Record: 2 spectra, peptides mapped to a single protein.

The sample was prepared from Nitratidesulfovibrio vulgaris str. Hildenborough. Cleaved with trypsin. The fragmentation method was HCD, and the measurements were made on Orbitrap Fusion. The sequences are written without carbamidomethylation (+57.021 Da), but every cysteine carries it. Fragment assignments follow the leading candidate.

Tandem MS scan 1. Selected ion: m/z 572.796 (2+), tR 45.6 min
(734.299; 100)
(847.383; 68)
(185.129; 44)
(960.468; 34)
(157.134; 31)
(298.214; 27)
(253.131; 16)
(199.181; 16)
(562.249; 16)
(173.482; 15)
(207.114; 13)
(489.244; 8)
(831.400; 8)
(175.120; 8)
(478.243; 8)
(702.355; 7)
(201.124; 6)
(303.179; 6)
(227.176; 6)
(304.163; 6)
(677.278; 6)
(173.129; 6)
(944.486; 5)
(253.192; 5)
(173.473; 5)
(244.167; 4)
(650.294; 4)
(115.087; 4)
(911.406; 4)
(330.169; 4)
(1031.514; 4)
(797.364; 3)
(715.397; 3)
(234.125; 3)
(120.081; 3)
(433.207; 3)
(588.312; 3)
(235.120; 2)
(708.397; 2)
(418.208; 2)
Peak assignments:
157.13 → a2+
175.12 → y1+
185.13 → b2+
199.18 → int LL-CO
227.18 → int LL
298.21 → b3+
304.16 → y2+
433.21 → y3+
562.25 → y4+
677.28 → y5+
734.30 → y6+
847.38 → y7+
960.47 → y8+
Sequence: ALLLGDEEER (99%)

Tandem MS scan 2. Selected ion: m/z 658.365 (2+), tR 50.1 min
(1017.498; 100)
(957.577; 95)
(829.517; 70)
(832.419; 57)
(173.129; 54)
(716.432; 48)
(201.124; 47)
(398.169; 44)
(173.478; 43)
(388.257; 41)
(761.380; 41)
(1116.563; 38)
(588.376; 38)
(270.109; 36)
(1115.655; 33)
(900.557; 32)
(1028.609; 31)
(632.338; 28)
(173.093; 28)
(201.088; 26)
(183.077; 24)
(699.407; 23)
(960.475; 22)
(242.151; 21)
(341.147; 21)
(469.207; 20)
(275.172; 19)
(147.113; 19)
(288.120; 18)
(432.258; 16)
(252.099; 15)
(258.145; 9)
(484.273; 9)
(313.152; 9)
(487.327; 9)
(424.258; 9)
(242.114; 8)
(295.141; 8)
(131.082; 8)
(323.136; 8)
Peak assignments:
147.11 → y1+
173.09 → a2+
183.08 → b2-H2O+
201.09 → b2+
242.15 → int LQ
258.15 → y2-NH3+
270.11 → b3-H2O+
275.17 → y2+
288.12 → b3+
341.15 → b4-H2O+
388.26 → y3+
398.17 → b5-H2O+
469.21 → b6-H2O+
487.33 → y4+
588.38 → y5+
699.41 → y6-NH3+
716.43 → y6+
829.52 → y7+
900.56 → y8+
957.58 → y9+
1028.61 → y10+
1115.66 → y11+
Sequence: EASAGALQTVLQK (99%)
Probable second peptide in the scan: SIVGQAEAEAVSR (2+), giving b2+ 201.12, y4+ 432.26, y6+ 632.34, y7+ 761.38, y8+ 832.42, y9+ 960.48, y10+ 1017.50, y11+ 1116.56

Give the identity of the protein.
Ribonuclease R (rnr, Q728Y5).

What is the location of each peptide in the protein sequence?
ALLLGDEEER (385-394), EASAGALQTVLQK (510-522).

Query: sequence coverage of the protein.
A total of 23 of 886 residues (3%).